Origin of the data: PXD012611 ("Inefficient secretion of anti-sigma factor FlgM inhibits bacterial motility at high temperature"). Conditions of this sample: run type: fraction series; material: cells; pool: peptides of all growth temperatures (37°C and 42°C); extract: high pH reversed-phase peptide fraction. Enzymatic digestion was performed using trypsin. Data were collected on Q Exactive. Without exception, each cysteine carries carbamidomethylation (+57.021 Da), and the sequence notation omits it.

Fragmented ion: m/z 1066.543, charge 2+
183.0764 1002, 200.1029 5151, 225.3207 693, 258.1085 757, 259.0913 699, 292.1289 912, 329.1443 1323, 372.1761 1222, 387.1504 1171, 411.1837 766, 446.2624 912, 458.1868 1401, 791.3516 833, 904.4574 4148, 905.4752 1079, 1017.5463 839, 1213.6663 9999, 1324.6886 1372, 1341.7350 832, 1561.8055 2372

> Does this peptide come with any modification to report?
Modifications to report: none.

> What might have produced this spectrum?
AQEELGYQPVITLDEGIEK
Match confidence: 0.99

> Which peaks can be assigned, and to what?
y11 1213.6663 | b2 200.1029 | y8 904.4574 | y14 1561.8055 | b4 458.1868 | y12-NH3 1324.6886 | b3 329.1443 | internal EEL 372.1761 | internal QEE 387.1504 | b2-NH3 183.0764 | y4 446.2624 | internal YQ 292.1289 | y9 1017.5463 | b7 791.3516 | y12 1341.7350 | internal QE 258.1085 | internal EE 259.0913